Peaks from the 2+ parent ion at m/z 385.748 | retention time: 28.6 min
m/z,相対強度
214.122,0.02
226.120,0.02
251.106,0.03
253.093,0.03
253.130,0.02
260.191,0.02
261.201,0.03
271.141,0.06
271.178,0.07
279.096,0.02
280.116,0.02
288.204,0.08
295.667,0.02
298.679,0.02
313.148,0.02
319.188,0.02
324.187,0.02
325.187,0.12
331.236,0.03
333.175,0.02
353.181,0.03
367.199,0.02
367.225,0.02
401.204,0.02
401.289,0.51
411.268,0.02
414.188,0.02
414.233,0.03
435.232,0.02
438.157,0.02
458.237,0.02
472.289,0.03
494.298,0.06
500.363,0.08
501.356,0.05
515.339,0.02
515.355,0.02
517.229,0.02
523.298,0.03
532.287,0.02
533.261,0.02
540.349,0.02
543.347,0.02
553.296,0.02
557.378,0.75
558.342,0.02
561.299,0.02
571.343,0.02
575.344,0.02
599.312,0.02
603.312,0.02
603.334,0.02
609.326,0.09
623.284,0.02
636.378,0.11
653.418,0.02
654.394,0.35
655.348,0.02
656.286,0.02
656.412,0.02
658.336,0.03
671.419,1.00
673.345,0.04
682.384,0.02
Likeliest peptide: VNGVIIR [99%]
Mods: none
Formula: C34H63N11O9
Theoretical neutral mass: 769.4810 Da
Explained intensity: 67%
Measured neutral mass: 769.481 Da
Residues the ladder does not order: I6-R7
Explained peaks: 214.12 = b2; 253.13 = b3-H2O; 271.14 = b3; 271.18 = y2-NH3; 288.20 = y2; 353.18 = b4-NH3; 401.29 = y3; 500.36 = y4; 540.35 = y5-NH3; 557.38 = y5; 654.39 = y6-NH3; 671.42 = y6

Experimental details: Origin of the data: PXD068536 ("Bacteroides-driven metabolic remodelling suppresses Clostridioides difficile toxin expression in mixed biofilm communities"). The sample material stems from Phocaeicola dorei CL02T00C15. Sample details: strain: CL02T00C15; medium: SAB+ broth. Enzyme: trypsin. Instrument for these spectra: timsTOF Pro.